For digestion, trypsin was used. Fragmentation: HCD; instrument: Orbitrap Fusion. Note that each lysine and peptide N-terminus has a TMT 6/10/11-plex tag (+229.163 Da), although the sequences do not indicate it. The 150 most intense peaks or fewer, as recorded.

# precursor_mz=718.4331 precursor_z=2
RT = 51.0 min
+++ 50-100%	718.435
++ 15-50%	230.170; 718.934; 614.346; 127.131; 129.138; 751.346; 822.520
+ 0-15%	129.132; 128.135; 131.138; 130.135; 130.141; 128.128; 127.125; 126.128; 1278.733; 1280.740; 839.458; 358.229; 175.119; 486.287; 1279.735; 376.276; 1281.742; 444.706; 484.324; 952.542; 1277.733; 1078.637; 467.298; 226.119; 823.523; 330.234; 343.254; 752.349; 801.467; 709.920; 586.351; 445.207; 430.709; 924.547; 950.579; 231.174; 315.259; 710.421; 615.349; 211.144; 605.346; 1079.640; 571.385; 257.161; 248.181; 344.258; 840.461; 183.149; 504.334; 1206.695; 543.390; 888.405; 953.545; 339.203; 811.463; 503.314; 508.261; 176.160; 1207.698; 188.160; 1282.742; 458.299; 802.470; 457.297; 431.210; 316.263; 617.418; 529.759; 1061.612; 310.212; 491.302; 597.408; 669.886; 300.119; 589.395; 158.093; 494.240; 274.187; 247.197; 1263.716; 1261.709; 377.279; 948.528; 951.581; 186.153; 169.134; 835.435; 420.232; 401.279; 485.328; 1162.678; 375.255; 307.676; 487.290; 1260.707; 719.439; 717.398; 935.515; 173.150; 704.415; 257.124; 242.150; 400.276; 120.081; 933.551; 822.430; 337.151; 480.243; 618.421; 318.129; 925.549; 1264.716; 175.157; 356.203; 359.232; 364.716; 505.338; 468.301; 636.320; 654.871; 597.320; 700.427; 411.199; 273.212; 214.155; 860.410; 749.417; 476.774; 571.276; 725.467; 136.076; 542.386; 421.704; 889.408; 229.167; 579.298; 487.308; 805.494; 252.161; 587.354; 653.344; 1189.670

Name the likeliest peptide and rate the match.
QQQPQIPIVR - 0.99

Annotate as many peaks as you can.
126.13 reporter
127.13 reporter
127.13 reporter
128.13 reporter
128.14 reporter
129.13 reporter
129.14 reporter
130.14 reporter
130.14 reporter
131.14 reporter
158.09 y_1-NH3
175.12 y_1
230.17 whole tag
231.17 whole tag M+1
257.16 y_2-NH3
274.19 y_2
310.21 internal-PIV
330.23 a_1
339.20 internal-PQI
358.23 b_1
359.23 b_1 M+1
467.30 y_4-NH3
468.30 y_4-NH3 M+1
484.32 y_4
485.33 y_4 M+1
486.29 b_2
487.29 b_2 M+1
586.35 a_3
587.35 a_3 M+1
597.32 b_3-NH3
597.41 y_5
614.35 b_3
615.35 b_3 M+1
709.92 precursor-NH3++
710.42 precursor-NH3++ M+1
718.44 precursor++
718.93 precursor++ M+1
719.44 precursor++ M+2
725.47 y_6
805.49 y_7-NH3
811.46 a_5
822.43 b_5-NH3
822.52 y_7
823.52 y_7 M+1
839.46 b_5
840.46 b_5 M+1
924.55 a_6
925.55 a_6 M+1
933.55 y_8-NH3
935.52 b_6-NH3
950.58 y_8
951.58 y_8 M+1
952.54 b_6
953.55 b_6 M+1
1061.61 y_9-NH3
1078.64 y_9
1079.64 y_9 M+1
1162.68 b_8
Probably mixed in: YDAGDHVAM(+15.99)FPVNDK, 3+, precursor 718.37. Ions: y_1 376.28, y_2 491.30, b_2 508.26, b_3 579.30, y_3 605.35, b_4 636.32, y_4 704.42, b_5 751.35, y_5 801.47, b_6 888.41